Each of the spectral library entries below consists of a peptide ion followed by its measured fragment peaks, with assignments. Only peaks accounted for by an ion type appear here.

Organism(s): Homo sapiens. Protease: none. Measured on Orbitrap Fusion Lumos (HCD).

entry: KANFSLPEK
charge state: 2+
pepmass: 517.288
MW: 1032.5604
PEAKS
120.081 Th / 0.20 (immonium F)
129.102 Th / 1.00 (y1-H2O)
130.086 Th / 0.19 (y1-NH3)
147.113 Th / 0.41 (y1)
183.113 Th / 0.08 (b2-NH3)
200.139 Th / 0.07 (b2)
258.145 Th / 0.11 (y2-H2O)
276.155 Th / 0.10 (y2)
355.198 Th / 0.10 (y3-H2O)
373.208 Th / 0.93 (y3)
444.223 Th / 0.09 (b4-NH3)
486.292 Th / 0.07 (y4)
508.283 Th / 0.10 (precursor-H2O++)
508.775 Th / 0.46 (precursor-NH3++)
573.324 Th / 0.15 (y5)
633.373 Th / 0.08 (a6)
643.359 Th / 0.09 (b6-H2O)
644.341 Th / 0.09 (b6-NH3)
661.367 Th / 0.47 (b6)
720.393 Th / 0.16 (y6)
834.437 Th / 0.47 (y7)
870.436 Th / 0.07 (b8-NH3)
887.465 Th / 0.26 (b8)
905.473 Th / 0.70 (y8)
Reliability: very high

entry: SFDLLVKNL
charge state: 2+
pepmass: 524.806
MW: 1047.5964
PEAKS
120.081 Th / 1.00 (immonium F)
132.102 Th / 0.12 (y1)
207.113 Th / 0.74 (a2)
227.175 Th / 0.05 (int(LL))
228.170 Th / 0.10 (int(VK))
229.118 Th / 0.08 (y2-NH3)
235.107 Th / 0.18 (b2)
246.145 Th / 0.07 (y2)
263.103 Th / 0.06 (int(FD))
342.201 Th / 0.10 (int(DLL))
350.134 Th / 0.35 (b3)
374.240 Th / 0.24 (y3)
441.270 Th / 0.06 (int(DLLV))
455.298 Th / 0.05 (y4-H2O)
463.216 Th / 0.06 (b4)
473.308 Th / 0.14 (y4)
569.366 Th / 0.04 (y5-NH3)
576.302 Th / 0.06 (b5)
586.392 Th / 0.15 (y5)
699.475 Th / 0.07 (y6)
814.502 Th / 0.17 (y7)
917.511 Th / 0.04 (b8)
Reliability: very high

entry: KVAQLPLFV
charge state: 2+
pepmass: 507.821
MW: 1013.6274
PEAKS
118.086 Th / 0.21 (y1)
120.081 Th / 1.00 (immonium F)
211.144 Th / 0.48 (b2-NH3)
265.154 Th / 0.44 (y2)
319.205 Th / 0.23 (b6++)
540.352 Th / 0.40 (b5)
637.404 Th / 0.10 (b6)
722.493 Th / 0.27 (a7)
750.486 Th / 0.95 (b7)
869.558 Th / 0.09 (a8)
897.557 Th / 0.34 (b8)
Reliability: very high

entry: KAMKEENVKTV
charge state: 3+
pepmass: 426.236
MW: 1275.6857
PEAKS
118.086 Th / 0.61 (y1)
183.113 Th / 0.56 (b2-NH3)
201.123 Th / 0.74 (y2-H2O)
219.134 Th / 0.98 (y2)
347.229 Th / 0.65 (y3)
420.560 Th / 0.95 (precursor-NH3+++)
473.765 Th / 0.30 (y8++)
529.786 Th / 0.26 (b9++)
539.285 Th / 0.39 (y9++)
574.803 Th / 0.47 (y10++)
818.429 Th / 0.35 (y7)
913.447 Th / 0.62 (b8-NH3)
930.470 Th / 1.00 (b8)
946.523 Th / 0.26 (y8)
Reliability: very high

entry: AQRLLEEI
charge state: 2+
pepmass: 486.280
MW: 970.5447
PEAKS
132.102 Th / 0.54 (y1)
183.077 Th / 0.04 (b2-NH3)
199.181 Th / 0.04 (int(LL-CO))
200.102 Th / 0.05 (b2)
227.175 Th / 0.03 (int(LL))
231.098 Th / 0.04 (int(EE-CO))
241.082 Th / 0.08 (int(EE-H2O))
243.134 Th / 0.51 (y2-H2O)
259.092 Th / 0.08 (int(EE))
261.144 Th / 0.04 (y2)
356.204 Th / 0.15 (b3)
372.177 Th / 0.06 (y3-H2O)
441.293 Th / 0.04 (a4)
469.289 Th / 0.15 (b4)
554.377 Th / 0.17 (a5)
582.372 Th / 0.48 (b5)
683.419 Th / 0.21 (a6)
694.390 Th / 0.03 (b6-NH3)
711.415 Th / 1.00 (b6)
754.445 Th / 0.03 (y6-H2O)
772.457 Th / 0.15 (y6)
812.462 Th / 0.27 (a7)
822.445 Th / 0.05 (b7-H2O)
823.438 Th / 0.03 (b7-NH3)
840.458 Th / 0.92 (b7)
Reliability: very high